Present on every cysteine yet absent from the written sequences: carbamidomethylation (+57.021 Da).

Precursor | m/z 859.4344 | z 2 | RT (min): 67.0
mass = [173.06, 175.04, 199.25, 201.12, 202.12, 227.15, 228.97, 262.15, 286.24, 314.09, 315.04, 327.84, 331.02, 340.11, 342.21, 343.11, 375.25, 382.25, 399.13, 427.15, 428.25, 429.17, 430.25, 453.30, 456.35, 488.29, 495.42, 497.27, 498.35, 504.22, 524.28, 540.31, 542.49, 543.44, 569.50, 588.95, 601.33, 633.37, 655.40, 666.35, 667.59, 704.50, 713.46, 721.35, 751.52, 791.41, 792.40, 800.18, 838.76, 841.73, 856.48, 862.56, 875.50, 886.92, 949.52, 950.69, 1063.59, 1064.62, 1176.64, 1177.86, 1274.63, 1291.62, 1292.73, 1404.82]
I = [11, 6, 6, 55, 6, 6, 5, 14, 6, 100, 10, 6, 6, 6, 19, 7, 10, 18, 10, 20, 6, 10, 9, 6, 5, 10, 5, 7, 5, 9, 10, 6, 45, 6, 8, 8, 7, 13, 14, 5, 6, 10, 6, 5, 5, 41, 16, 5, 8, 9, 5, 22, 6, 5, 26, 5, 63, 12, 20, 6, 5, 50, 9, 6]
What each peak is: y1 +R 175.04; y2 +S 262.15; y3 +L 375.25; y4 +E 504.22; y5 +E 633.37; y6 +A 704.50; y7 +S 791.41; y8 +A 862.56; y9 +S 949.52; y10 +N 1063.59; y11 +I 1176.64; y11(2+) 588.95; y12 +D 1291.62; y13 +I 1404.82; b2 +AE 201.12; b3 +L 314.09; b4 +I 427.15; b5 +D 542.49; b6 +I 655.40; b8 +NS 856.48; y12-NH3 1274.63; b5-H2O 524.28; b7-H2O 751.52; a2 173.06; a3 286.24; b4 13C 428.25; b5 13C 543.44; y7 13C 792.40; y9 13C 950.69; y10 13C 1064.62; y12 13C 1292.73
Sequence: AELIDINSASAEELSR
Assignment confidence: 0.99
PTMs: none | Chemical formula: C71H120N20O29 | Theoretical neutral mass: 1716.8530 Da | Mass error: +0.7 ppm | Share of listed intensity explained: 72% | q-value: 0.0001 | Measured neutral mass: 1716.854 Da | Residues whose order the peaks leave open: A1-E2

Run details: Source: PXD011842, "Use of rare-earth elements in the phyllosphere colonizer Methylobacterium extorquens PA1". The sample comes from Methylorubrum extorquens PA1. Conditions of this sample: strain: PA1; material: bacterial cells; setting: in planta (Arabidopsis thaliana phyllosphere). Proteins were proteolysed with trypsin. Acquisition details: instrument Orbitrap Fusion, fragmentation HCD. Fragments were measured at unit resolution, so match them within 0.5 m/z.